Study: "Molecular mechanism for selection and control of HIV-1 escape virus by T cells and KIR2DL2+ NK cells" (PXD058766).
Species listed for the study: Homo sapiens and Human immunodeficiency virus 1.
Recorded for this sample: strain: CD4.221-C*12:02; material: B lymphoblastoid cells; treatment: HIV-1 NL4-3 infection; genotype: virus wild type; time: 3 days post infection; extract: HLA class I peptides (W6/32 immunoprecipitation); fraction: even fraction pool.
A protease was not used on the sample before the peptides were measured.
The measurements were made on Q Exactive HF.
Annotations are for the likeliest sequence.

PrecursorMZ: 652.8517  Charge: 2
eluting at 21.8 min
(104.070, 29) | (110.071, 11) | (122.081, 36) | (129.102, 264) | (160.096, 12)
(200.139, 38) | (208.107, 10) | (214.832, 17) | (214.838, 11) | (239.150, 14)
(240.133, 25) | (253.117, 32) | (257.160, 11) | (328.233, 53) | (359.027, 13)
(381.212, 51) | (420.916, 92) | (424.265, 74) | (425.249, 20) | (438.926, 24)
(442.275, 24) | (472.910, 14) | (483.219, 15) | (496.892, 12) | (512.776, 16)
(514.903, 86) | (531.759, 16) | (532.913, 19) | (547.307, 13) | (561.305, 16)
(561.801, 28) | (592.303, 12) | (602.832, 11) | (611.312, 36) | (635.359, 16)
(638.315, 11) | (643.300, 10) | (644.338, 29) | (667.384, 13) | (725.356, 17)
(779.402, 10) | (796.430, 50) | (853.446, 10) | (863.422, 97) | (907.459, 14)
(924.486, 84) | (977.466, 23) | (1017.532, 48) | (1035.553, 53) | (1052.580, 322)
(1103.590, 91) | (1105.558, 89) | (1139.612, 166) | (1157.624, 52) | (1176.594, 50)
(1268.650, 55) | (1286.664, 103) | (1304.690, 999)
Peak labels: {"253.117": "y2", "381.212": "y3", "638.315": "y5", "863.422": "y7", "977.466": "y8", "1105.558": "y9", "1176.594": "y10", "200.139": "b2", "328.233": "b3", "442.275": "b4", "667.384": "b6", "796.430": "b7", "924.486": "b8", "1052.580": "b9", "1139.612": "b10", "424.265": "b4-H2O", "425.249": "b4-NH3", "779.402": "b7-NH3", "907.459": "b8-NH3", "1035.553": "b9-NH3", "561.305": "b10-H2O^2", "561.801": "b10-NH3^2", "644.338": "parent-NH3^2", "1304.690": "parent", "483.219": "int. PQEQ", "611.312": "int. PQEQK"}
Top hit: KAKNPQEQKSF
Est. probability: 0.99
Formula: C57H93N17O18
Calculated mass: 1303.6884 Da
Error: +0.3 ppm
Explained intensity: 67%
Cleavages seen: 9 of 10
Precursor neutral mass: 1303.689 Da
Order not shown by the fragments: P5-Q6